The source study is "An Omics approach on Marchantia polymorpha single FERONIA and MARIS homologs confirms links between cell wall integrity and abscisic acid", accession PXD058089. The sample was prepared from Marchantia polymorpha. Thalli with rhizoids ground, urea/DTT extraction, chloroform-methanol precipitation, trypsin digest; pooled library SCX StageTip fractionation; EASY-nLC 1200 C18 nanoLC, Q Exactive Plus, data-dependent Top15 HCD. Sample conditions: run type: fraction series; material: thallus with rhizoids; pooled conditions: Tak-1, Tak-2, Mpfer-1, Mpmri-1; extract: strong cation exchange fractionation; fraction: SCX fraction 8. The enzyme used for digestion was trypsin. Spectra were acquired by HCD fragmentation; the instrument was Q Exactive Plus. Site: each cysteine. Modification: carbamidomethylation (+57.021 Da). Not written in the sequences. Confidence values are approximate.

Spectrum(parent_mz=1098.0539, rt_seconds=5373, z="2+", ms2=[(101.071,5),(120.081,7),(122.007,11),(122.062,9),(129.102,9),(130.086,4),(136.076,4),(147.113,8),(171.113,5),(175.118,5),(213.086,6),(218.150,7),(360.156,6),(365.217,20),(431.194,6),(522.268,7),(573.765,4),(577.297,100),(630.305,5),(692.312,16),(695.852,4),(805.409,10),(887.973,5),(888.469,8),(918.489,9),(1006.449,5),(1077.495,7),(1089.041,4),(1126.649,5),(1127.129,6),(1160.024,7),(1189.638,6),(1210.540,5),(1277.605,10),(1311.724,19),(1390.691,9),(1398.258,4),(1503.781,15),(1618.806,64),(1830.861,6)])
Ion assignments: 147.113 (y1 +K), 218.150 (y2 +A), 365.217 (y3 +F), 577.297 (y5 +PD), 805.409 (y7 +LD), 918.489 (y8 +L), 1189.638 (y11 +ASL), 887.973 (y16++), 1006.449 (b9), 1077.495 (b10 +A), 1277.605 (b12 +SL), 1390.691 (b13 +L), 695.852 (b13++), 1503.781 (b14 +L), 1618.806 (b15 +D), 1830.861 (b17 +PD), 129.102 (y1-H2O), 130.086 (y1-NH3), 573.765 (b11-H2O++), 630.305 (b12-H2O++), 1089.041 (p-H2O++), 213.086 (internal-DP), 360.156 (internal-PDF), 431.194 (internal-PDFA), 120.081 (immonium F), 136.076 (immonium Y), 888.469 (y16++ M+1)
Top candidate: AAYDRDSNIASLLLDPDFAK
Confidence: good
Also possible: none
PTMs: none
Share of listed intensity explained: 77%
Cleavages seen: 10 of 19
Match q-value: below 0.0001
Precursor neutral mass: 2194.093 Da
Residues the ladder does not order: A1-D4, R5-I9, S11-L12, P16-D17